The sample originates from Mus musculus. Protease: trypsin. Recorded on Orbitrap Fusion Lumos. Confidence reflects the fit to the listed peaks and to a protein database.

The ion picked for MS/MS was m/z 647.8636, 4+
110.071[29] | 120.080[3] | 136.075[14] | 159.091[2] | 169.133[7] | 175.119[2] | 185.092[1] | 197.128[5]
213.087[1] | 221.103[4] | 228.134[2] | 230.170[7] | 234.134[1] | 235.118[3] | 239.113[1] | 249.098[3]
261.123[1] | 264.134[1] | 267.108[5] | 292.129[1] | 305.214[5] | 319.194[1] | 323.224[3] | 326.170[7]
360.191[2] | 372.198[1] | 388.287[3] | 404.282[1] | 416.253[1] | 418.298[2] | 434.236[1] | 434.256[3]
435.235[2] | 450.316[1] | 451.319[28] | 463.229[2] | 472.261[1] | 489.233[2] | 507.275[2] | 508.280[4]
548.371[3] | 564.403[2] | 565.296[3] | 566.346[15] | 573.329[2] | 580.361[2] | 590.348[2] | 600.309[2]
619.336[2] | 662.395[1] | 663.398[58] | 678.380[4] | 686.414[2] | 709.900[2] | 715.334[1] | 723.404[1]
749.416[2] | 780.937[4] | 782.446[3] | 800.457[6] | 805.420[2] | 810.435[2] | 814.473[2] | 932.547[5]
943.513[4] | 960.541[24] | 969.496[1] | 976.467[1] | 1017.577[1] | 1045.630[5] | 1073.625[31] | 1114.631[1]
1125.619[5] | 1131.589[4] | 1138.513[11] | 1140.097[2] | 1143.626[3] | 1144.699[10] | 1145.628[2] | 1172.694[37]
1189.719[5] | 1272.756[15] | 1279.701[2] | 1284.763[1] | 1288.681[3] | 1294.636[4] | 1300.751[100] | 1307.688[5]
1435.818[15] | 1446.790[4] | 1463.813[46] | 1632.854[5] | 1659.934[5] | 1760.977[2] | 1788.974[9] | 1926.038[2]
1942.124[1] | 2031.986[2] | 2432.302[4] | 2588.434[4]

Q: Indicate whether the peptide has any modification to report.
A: Yes, it is modified: a TMTpro tag on the N-terminus and a TMTpro tag on K16.

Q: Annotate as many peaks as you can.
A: {"451.32": "y1", "566.35": "y2", "663.40": "y3", "800.46": "y4", "1125.62": "y7", "1288.68": "y8", "416.25": "b4²⁺", "960.54": "b5", "1073.63": "b6", "1172.69": "b7", "1300.75": "b8", "1463.81": "b9", "780.94": "b10²⁺", "1659.93": "b11", "1788.97": "b12", "1926.04": "b13", "782.45": "y4-H2O", "573.33": "b2-NH3", "686.41": "b3-NH3", "814.47": "b4-NH3", "472.26": "b5-NH3²⁺", "1446.79": "b9-NH3", "723.40": "b9-H2O²⁺", "932.55": "a5", "1045.63": "a6", "1144.70": "a7", "1272.76": "a8", "1435.82": "a9", "1760.98": "a12", "2588.43": "prec", "169.13": "internal PV-CO", "185.09": "internal PD-CO", "197.13": "internal PV", "213.09": "internal PD", "228.13": "internal VQ", "235.12": "internal HP", "239.11": "internal EH-CO", "249.10": "internal EH-H2O", "261.12": "internal YP", "264.13": "internal QY-CO", "267.11": "internal EH", "292.13": "internal QY", "326.17": "internal PVE", "360.19": "internal YPV", "463.23": "internal PVEH", "489.23": "internal YPVE", "110.07": "imm H", "136.08": "imm Y", "305.21": "intact tag"}

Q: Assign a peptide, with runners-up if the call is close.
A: (tmtpro)-RELQELVQYPVEHPDK(tmtpro)
Estimated probability: 0.99

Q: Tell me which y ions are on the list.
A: y1, y2, y3, y4, y7 and y8.

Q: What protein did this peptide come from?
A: Transitional endoplasmic reticulum ATPase (Vcp, Q01853), residues 487 to 502.

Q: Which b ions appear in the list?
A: b4, b5, b6, b7, b8, b9, b10, b11, b12 and b13.

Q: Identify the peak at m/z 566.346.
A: m/z 566.346 is due to y2, that is, the last 2 residues (DK), charge 1+.